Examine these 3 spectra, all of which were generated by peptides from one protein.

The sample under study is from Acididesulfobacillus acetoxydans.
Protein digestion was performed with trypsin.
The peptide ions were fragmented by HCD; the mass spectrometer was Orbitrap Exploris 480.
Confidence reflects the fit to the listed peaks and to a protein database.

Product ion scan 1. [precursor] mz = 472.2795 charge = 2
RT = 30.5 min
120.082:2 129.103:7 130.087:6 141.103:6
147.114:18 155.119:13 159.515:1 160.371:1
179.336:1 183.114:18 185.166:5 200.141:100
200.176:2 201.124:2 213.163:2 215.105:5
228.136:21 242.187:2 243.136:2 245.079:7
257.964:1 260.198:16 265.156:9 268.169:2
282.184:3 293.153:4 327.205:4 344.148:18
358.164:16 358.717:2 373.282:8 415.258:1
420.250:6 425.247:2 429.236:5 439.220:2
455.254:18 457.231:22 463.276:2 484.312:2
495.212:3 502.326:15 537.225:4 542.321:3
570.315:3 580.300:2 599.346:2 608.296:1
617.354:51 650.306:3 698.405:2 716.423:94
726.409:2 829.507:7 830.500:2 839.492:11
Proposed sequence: NLVDELIK (near certain, 99%)
What each peak is: 129.10 = y1-H2O | 130.09 = y1-NH3 | 147.11 = y1 | 185.17 = internal LV-CO | 200.14 = a2 | 213.16 = internal LV | 215.11 = internal VD | 228.14 = b2 | 242.19 = y2-H2O | 243.14 = internal EL | 245.08 = internal DE | 260.20 = y2 | 327.21 = b3 | 344.15 = internal VDE | 358.16 = internal DEL | 358.72 = y6++ | 373.28 = y3 | 415.26 = y7++ | 457.23 = internal LVDE | 463.28 = parent-H2O++ | 484.31 = y4-H2O | 502.33 = y4 | 599.35 = y5-H2O | 617.35 = y5 | 716.42 = y6 | 829.51 = y7

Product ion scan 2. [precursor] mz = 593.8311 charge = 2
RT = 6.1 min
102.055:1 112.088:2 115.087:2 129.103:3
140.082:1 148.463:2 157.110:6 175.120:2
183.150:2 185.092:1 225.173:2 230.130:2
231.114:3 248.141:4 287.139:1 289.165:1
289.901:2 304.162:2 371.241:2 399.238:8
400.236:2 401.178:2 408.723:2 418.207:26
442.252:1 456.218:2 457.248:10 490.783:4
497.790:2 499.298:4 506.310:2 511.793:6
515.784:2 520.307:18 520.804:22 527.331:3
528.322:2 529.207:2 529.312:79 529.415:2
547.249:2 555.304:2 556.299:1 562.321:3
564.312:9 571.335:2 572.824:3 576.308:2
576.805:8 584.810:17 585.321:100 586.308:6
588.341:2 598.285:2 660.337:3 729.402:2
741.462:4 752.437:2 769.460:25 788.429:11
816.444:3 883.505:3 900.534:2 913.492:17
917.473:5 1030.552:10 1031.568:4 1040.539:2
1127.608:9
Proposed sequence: RLEKLENRE (near certain, 99%)
What each peak is: 102.06 = Imm-E | 112.09 = Imm-R-NH3 | 287.14 = y2-NH3 | 304.16 = y2 | 371.24 = a3 | 399.24 = b3 | 401.18 = y3-NH3 | 418.21 = y3 | 442.25 = b7++ | 511.79 = b8-NH3++ | 515.78 = y8++ | 520.31 = b8++ | 520.80 = b8++ M+1 | 527.33 = b4 | 547.25 = y4 | 585.32 = parent-NH3++ | 660.34 = y5 | 741.46 = a6 | 752.44 = b6-NH3 | 769.46 = b6 | 788.43 = y6 | 883.51 = b7 | 917.47 = y7 | 1030.55 = y8

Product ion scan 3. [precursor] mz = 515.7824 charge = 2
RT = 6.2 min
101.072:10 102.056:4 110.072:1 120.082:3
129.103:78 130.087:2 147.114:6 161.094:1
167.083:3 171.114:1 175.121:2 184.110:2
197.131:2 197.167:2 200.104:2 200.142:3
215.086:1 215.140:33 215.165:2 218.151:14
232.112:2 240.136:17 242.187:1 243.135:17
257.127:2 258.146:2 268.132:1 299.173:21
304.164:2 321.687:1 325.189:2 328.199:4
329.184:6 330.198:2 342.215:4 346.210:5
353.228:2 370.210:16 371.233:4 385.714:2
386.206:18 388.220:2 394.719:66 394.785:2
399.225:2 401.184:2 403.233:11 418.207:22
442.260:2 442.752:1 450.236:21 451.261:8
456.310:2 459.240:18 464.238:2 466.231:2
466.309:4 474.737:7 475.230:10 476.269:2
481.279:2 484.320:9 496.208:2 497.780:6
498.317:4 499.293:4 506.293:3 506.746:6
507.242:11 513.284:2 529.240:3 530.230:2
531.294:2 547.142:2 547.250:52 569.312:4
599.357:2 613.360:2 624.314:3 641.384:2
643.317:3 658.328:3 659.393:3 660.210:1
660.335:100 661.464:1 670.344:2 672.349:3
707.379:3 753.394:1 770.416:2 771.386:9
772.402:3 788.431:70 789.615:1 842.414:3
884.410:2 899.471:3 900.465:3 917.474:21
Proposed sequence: LEKLENRE (near certain, 99%)
What each peak is: 102.06 = Imm-E | 215.14 = a2 | 240.14 = internal EK-H2O | 242.19 = internal KL | 243.14 = b2 | 258.15 = internal EK | 304.16 = y2 | 371.23 = b3 | 385.71 = y6-H2O++ | 386.21 = y6-NH3++ | 394.72 = y6++ | 401.18 = y3-NH3 | 418.21 = y3 | 442.26 = b7++ | 450.24 = y7-H2O++ | 459.24 = y7++ | 466.31 = b4-H2O | 484.32 = b4 | 513.28 = internal LENR | 529.24 = y4-H2O | 547.25 = y4 | 613.36 = b5 | 660.34 = y5 | 770.42 = y6-H2O | 788.43 = y6 | 899.47 = y7-H2O | 917.47 = y7

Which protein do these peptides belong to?
Polyhydroxyalkanoate synthesis regulator (DEACI_0844, A0A8S0WEJ7).

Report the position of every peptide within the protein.
NLVDELIK (43-50), RLEKLENRE (99-107), LEKLENRE (100-107).

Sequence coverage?
covered=17; length=107 residues; coverage=16%